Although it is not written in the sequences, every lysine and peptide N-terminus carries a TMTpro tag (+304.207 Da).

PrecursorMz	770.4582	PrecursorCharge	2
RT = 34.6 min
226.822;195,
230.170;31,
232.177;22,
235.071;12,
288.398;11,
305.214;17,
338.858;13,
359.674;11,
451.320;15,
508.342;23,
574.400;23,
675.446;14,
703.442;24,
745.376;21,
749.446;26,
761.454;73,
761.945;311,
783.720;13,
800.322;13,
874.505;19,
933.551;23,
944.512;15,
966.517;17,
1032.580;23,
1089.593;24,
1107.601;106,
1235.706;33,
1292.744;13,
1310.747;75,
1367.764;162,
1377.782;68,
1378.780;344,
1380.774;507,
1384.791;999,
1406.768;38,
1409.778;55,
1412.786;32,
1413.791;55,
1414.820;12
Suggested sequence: LREGNSAGK - confident
Formula: C53[13C]14H116N16[15N]4O20; Precursor error: -0.5 ppm; Matched intensity: 17%; Bonds covered: 5 of 8; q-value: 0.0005; Observed mass: 1538.902 Da
Assignments:
* 305.214 = intact tag
* 451.320 = y1
* 508.342 = y2
* 574.400 = b2
* 675.446 = a3
* 703.442 = b3
* 761.454 = prec-H2O++
* 761.945 = prec-NH3++
* 874.505 = b5
* 944.512 = b6-NH3
* 966.517 = y7
* 1032.580 = b7
* 1089.593 = b8

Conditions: Enzyme: trypsin. These spectra were measured on Orbitrap Fusion Lumos.